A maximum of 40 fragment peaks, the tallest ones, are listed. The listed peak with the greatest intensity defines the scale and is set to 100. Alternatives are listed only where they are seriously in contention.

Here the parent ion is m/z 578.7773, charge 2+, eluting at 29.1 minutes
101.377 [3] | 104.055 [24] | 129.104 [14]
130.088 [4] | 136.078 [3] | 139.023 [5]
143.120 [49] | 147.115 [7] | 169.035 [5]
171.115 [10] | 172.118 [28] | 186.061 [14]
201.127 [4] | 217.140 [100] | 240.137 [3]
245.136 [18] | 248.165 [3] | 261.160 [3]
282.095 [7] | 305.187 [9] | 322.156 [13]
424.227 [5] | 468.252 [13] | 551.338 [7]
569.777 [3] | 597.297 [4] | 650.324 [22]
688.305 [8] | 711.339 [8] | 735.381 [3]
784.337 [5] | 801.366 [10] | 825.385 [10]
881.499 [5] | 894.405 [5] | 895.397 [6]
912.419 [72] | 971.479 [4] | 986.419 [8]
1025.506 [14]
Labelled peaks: [(104.055, "immonium M"), (129.104, "y1-H2O"), (130.088, "y1-NH3"), (136.078, "immonium Y"), (147.115, "y1"), (201.127, "LS internal"), (217.140, "a2"), (245.136, "b2"), (248.165, "y2"), (305.187, "y3"), (468.252, "y4"), (569.777, "prec-H2O(2+)"), (597.297, "y5"), (711.339, "y6"), (825.385, "y7"), (894.405, "y8-H2O"), (895.397, "y8-NH3"), (912.419, "y8"), (1025.506, "y9")]
Candidate: MLSNNEYGTK (confident, 99%)
Mods: none; Monoisotopic mass: 1155.5230 Da; Share of listed intensity explained: 60%; Precursor neutral mass: 1155.540 Da; Order not fixed by the main ion series: none

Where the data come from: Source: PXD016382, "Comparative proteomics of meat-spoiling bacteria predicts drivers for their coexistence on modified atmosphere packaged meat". Conditions of this sample: material: bacterial cells; medium: meat simulation medium; time: exponential growth phase. Digestion: trypsin. Setup: Q Exactive HF-X, HCD.